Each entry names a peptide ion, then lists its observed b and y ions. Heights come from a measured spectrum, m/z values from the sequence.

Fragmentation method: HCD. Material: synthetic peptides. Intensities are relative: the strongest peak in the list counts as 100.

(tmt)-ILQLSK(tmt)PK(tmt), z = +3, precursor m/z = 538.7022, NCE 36
343.25 52 b1
376.28 14 y1
415.80 10 y3^2
456.34 29 b2
459.31 19 y4^2
473.33 95 y2
515.85 29 y5^2
571.39 67 b6^2
579.88 38 y6^2
584.40 33 b3
636.43 100 y7^2
697.48 14 b4
784.51 10 b5
917.62 14 y4
1030.70 10 y5

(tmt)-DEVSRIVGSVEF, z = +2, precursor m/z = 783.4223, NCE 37
166.09 20 y1
295.13 6 y2
345.20 40 b1
465.27 9 b6^2
474.24 37 b2
514.80 11 b7^2
543.31 9 b8^2
573.31 46 b3
586.83 55 b9^2
636.36 41 b10^2
660.34 14 b4
700.88 100 b11^2
816.44 11 b5
906.50 7 y8
929.53 5 b6
993.54 18 y9
1028.59 9 b7
1085.62 8 b8
1092.60 36 y10
1172.65 15 b9
1221.65 67 y11
1271.72 7 b10
1400.76 4 b11

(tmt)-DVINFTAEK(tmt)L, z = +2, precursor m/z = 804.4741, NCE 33
345.20 100 b1
444.27 99 b2
489.36 53 y2
557.35 72 b3
618.40 22 y3
671.39 47 b4
689.44 31 y4
738.93 66 b9^2
818.46 33 b5
919.51 16 b6
937.56 21 y6
990.55 11 b7
1051.60 45 y7
1119.59 19 b8
1164.68 28 y8
1263.75 13 y9